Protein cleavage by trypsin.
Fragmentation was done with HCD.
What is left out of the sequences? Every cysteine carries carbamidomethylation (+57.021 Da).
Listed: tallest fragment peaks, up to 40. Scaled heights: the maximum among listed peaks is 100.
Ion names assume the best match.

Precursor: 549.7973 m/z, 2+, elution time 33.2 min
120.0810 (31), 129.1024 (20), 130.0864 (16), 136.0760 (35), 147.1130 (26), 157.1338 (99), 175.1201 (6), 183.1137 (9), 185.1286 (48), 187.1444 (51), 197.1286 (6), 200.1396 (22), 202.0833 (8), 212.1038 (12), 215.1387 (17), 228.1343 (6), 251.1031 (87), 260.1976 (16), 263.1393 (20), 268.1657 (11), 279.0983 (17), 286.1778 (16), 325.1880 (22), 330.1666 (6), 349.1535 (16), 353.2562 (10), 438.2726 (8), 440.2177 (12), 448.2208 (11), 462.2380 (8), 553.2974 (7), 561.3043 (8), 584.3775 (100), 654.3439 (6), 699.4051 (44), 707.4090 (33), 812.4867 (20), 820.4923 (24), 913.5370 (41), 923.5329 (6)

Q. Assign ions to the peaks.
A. 147.1130 (y1 +K); 260.1976 (y2 +I); 707.4090 (y6); 820.4923 (y7 +I); 279.0983 (b2 +DY); 129.1024 (y1-H2O); 130.0864 (y1-NH3); 251.1031 (a2); 349.1535 (SNF internal); 448.2208 (SNFV internal); 462.2380 (ISNF internal); 120.0810 (imm F); 136.0760 (imm Y)

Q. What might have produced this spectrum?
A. DYISNFVIK (99%)
Looks chimeric with: ALTIDPNLLK, 2+, precursor 549.33. Ions: 185.1286 (b2); 286.1778 (b3); 584.3775 (y5); 699.4051 (y6); 812.4867 (y7); 913.5370 (y8)